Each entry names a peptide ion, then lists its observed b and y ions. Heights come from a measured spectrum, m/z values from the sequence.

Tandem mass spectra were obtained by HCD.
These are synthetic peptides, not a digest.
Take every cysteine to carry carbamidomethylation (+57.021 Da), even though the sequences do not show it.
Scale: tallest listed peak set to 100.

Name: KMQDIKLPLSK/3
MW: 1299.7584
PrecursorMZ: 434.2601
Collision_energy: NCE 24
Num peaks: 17
147.113 6 y1
222.644 6 y4^2
234.145 6 y2
279.186 4 y5^2
343.234 8 y6^2
399.776 100 y7^2
429.249 27 b7^2
444.282 31 y4
503.228 54 b4
521.319 4 y9^2
534.318 4 b9^2
557.366 29 y5
577.834 4 b10^2
586.839 27 y10^2
616.312 8 b5
685.461 8 y6
744.407 4 b6

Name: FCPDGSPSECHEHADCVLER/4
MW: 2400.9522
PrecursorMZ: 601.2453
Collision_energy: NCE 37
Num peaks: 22
175.119 71 y1
304.162 15 y2
308.106 46 b2
417.246 26 y3
500.237 14 y8^2
516.314 12 y4
580.247 13 y14^3
633.288 27 y10^2
676.345 54 y5
698.958 11 y18^3
713.304 29 y11^2
777.825 14 y12^2
791.372 35 y6
821.341 31 y13^2
862.409 50 y7
869.867 100 y14^2
913.383 11 y15^2
941.894 34 y16^2
999.468 81 y8
1128.510 34 y9
1265.569 17 y10
1425.600 6 y11

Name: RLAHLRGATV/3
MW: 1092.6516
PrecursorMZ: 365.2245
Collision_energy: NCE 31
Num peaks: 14
110.071 100 H immonium
118.086 42 y1
219.134 15 y2
239.648 19 b4^2
270.192 9 b2
341.230 50 b3
374.240 19 b6^2
402.751 28 b7^2
438.270 76 b8^2
478.288 23 b4
488.794 71 b9^2
503.294 10 y5
591.373 5 b5
616.378 27 y6

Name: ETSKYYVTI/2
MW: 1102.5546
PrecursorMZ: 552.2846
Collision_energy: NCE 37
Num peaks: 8
132.102 66 y1
231.098 3 b2
233.150 100 y2
446.225 6 b4
495.281 4 y4
609.288 15 b5
772.351 17 b6
871.420 5 b7

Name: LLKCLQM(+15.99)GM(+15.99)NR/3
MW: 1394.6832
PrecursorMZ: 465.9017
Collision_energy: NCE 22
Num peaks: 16
227.175 11 b2
320.631 3 y5^2
378.725 4 b6^2
384.660 3 y6^2
436.197 1 y3
452.243 2 b7^2
493.219 12 y4
521.217 5 y8^2
554.272 3 b9^2
585.265 100 y9^2
628.385 2 b5
640.254 14 y5
641.807 44 y10^2
756.444 2 b6
768.313 1 y6
1041.427 1 y8

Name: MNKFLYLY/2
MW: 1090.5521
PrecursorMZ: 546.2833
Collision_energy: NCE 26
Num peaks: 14
182.081 100 y1
246.091 6 b2
261.131 23 b4^2
295.165 36 y2
374.186 3 b3
399.204 7 b6^2
455.746 7 b7^2
458.229 6 y3
521.254 4 b4
634.338 20 b5
797.401 74 b6
846.476 18 y6
910.486 55 b7
960.519 27 y7

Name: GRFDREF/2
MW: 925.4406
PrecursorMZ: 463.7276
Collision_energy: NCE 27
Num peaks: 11
166.086 71 y1
214.130 17 b2
295.129 4 y2
316.667 42 b5^2
357.166 5 y5^2
381.188 64 b6^2
435.217 7 y6^2
451.230 62 y3
476.225 66 b4
566.257 28 y4
713.325 100 y5

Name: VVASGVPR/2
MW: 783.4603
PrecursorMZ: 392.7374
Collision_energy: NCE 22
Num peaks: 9
199.144 34 b2
270.181 5 b3
272.172 2 y2
293.669 1 y6^2
343.203 2 y7^2
428.262 7 y4
515.294 18 y5
586.331 100 y6
685.399 6 y7

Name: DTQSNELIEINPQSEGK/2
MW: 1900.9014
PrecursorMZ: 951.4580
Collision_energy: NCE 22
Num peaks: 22
204.134 11 y2
333.177 6 y3
345.140 6 b3
420.209 11 y4
432.173 6 b4
546.215 4 b5
645.320 54 y6
675.258 24 b6
759.363 80 y7
788.342 26 b7
843.421 9 y15^2
872.447 31 y8
901.426 37 b8
1001.490 100 y9
1030.469 20 b9
1114.574 44 y10
1143.553 28 b10
1227.658 28 y11
1257.596 11 b11
1356.701 9 y12
1470.743 7 y13
1557.776 9 y14